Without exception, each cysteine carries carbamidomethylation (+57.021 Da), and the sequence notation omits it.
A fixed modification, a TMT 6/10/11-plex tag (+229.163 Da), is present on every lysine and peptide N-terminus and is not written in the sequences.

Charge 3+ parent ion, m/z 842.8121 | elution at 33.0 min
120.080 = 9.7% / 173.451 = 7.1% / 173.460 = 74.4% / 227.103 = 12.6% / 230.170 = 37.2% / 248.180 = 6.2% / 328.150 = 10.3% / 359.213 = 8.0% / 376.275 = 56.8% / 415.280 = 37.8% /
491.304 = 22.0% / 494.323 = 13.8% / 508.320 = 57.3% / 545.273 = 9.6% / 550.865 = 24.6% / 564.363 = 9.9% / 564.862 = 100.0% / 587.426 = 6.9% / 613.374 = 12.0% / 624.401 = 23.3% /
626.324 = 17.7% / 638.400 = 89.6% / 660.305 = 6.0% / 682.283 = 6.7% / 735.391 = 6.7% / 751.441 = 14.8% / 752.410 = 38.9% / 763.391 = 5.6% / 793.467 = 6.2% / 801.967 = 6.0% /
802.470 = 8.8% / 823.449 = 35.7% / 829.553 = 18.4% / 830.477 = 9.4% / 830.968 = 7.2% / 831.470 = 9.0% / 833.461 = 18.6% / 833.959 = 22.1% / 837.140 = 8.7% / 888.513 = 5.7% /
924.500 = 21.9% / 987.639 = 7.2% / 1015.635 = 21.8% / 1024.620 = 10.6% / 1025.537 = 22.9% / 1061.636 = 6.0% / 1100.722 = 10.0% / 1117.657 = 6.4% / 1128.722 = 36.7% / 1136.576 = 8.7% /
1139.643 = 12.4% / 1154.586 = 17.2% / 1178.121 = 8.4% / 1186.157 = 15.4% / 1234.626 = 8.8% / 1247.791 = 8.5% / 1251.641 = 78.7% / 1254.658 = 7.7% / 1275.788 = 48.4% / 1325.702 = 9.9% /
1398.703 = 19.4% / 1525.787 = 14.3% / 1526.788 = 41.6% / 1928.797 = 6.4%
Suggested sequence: KLEWLFPETTANFDK (confidence 99%)
Modifications: only the fixed ones; Calculated monoisotopic mass: 2525.4138 Da; Mass error: +0.2 ppm; Bonds covered: 12 of 14; Source protein: Cilia- and flagella-associated protein 206 (CFAP206, Q8IYR0); Protein positions: 397-411; Protein's organism: Homo sapiens; Neutral mass: 2525.414 Da; Order taken from the database: L2-E3, N12-F13
Identified fragments: 120.080 = imm. F, 227.103 = internal PE, 230.170 = tag ion, 328.150 = internal PET, 376.275 = y1, 415.280 = b3^2, 491.304 = y2, 508.320 = b4^2, 564.862 = b5^2, 587.426 = b1, 626.324 = y9^2, 638.400 = b6^2, 735.391 = y4-NH3, 751.441 = b8^2, 752.410 = y4, 801.967 = b9^2, 802.470 = b9^2+i, 823.449 = y5, 829.553 = b3, 837.140 = precursor-NH3^3, 924.500 = y6, 987.639 = a4, 1015.635 = b4, 1025.537 = y7, 1100.722 = a5, 1128.722 = b5, 1136.576 = y8-H2O, 1154.586 = y8, 1234.626 = y9-NH3, 1247.791 = a6, 1251.641 = y9, 1275.788 = b6, 1398.703 = y10

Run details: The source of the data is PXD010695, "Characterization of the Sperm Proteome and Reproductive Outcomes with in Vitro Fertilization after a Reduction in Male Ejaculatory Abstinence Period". Species sampled: Homo sapiens. The sample: material: sperm from semen; clinical group: normal. The digesting enzyme was trypsin. Which instrument and fragmentation? Orbitrap Fusion and HCD.